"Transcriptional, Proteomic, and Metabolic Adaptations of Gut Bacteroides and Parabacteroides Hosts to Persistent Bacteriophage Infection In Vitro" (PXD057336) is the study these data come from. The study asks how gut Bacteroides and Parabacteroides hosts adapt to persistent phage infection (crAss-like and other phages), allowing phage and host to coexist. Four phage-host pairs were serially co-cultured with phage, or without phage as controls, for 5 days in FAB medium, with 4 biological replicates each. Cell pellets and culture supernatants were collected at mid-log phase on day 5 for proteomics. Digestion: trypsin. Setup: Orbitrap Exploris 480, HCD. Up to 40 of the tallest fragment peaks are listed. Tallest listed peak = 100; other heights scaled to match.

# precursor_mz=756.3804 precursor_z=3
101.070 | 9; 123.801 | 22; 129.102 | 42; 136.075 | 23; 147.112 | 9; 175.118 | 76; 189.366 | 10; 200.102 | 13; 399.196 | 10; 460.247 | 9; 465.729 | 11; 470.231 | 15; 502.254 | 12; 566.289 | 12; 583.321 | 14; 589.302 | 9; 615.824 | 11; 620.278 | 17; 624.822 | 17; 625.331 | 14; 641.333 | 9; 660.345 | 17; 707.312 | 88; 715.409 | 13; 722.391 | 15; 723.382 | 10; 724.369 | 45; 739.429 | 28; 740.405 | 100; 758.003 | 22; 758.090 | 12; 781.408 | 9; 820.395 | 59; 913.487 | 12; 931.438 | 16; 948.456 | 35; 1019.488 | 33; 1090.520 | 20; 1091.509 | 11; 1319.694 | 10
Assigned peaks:
- 707.312: y7
- 820.395: y8
- 724.369: b13^2
- 129.102: y1-18
- 948.456: y9
- 1019.488: y10
- 136.075: Imm-Y
- 1090.520: y11
- 660.345: b12^2
- 620.278: y6
- 624.822: b11^2
- 931.438: y9-17
- 200.102: internal-AQ
- 913.487: b8
- 615.824: b11-18^2
- 465.729: y9-18^2
- 1319.694: b12
- 589.302: b10^2
- 101.070: Imm-Q
- 460.247: y5
- 147.112: y1
Ranked matches:
1) LKKEN(deam)GLEYTAAQISC(cam)ANGAK | 0.80
Precursor neutral mass: 2266.119 Da